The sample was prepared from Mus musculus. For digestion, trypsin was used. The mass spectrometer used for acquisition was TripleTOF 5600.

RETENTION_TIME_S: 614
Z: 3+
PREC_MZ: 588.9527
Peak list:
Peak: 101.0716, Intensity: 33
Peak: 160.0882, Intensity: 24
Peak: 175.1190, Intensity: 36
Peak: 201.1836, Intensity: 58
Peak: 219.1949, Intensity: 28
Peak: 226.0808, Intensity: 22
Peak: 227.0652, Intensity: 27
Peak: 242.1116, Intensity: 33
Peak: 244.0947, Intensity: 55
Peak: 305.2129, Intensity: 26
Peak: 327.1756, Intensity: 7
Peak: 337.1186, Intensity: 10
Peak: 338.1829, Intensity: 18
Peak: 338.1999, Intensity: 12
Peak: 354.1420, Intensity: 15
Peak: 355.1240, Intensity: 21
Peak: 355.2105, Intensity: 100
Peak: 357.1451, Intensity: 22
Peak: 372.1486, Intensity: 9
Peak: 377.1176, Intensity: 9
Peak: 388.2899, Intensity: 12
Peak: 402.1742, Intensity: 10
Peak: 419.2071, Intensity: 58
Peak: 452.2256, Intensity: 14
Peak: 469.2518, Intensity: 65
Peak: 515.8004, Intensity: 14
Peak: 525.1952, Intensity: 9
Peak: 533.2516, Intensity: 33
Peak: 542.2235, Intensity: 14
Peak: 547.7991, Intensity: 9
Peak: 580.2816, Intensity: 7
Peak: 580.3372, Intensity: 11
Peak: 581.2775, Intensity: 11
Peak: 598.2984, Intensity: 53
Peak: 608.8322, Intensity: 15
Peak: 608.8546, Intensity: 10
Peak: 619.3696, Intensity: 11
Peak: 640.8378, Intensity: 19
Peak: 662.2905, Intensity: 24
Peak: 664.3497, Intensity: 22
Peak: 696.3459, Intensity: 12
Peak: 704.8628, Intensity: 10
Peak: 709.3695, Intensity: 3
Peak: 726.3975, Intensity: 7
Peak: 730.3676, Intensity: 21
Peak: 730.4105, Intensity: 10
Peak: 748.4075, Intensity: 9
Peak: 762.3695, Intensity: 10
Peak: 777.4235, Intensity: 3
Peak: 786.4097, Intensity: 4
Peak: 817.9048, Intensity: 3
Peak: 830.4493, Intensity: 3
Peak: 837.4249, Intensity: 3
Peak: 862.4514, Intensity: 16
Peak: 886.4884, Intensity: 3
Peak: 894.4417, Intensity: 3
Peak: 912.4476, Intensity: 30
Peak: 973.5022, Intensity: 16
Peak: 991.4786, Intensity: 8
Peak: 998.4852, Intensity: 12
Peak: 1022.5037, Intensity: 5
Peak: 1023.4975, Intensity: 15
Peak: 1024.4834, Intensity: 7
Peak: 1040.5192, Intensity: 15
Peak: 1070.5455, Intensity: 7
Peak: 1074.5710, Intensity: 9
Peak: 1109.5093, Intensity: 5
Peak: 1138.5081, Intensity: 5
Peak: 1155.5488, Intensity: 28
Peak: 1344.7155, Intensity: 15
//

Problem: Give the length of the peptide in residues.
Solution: Its length is 12 residues.

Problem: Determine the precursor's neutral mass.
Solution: 1763.836 Da. Working: subtract the proton mass 1.00728 from the m/z, then multiply by 3.

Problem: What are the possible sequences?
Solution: [Acetyl]-AQDQGEK[iTRAQ8plex]ENPM[Oxidation]R, secure

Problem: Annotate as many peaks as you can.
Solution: 355.21 [y3-CH4SO] | 469.25 [y4-CH4SO] | 419.21 [y3] | 598.30 [y5-CH4SO] | 175.12 [y1] | 101.07 [Q immonium] | 242.11 [b2] | 533.25 [y4] | 305.21 [whole tag] | 662.29 [y5] | 357.15 [b3] | 640.84 [y8++] | 608.83 [y8-CH4SO++] | 1344.72 [y9-CH4SO] | 515.80 [y6-CH4SO++] | 542.22 [b5] | 696.35 [y9-NH3++] | 619.37 [int(GEK[iTRAQ8plex])] | 402.17 [y3-NH3] | 704.86 [y9++] | 762.37 [y10++] | 372.15 [int(QDQ)] | 525.20 [b5-NH3] | 547.80 [y6++] | 817.90 [y11-NH3++]

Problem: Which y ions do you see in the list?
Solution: y1, y3, y4, y5, y6, y8, y9 and y10.

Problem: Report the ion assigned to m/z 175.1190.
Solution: Assignment for m/z 175.1190: y1, i.e. the last residue (R), charge 1+.

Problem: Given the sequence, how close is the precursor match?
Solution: Against the calculated m/z of 588.9544, the error is -3.0 ppm.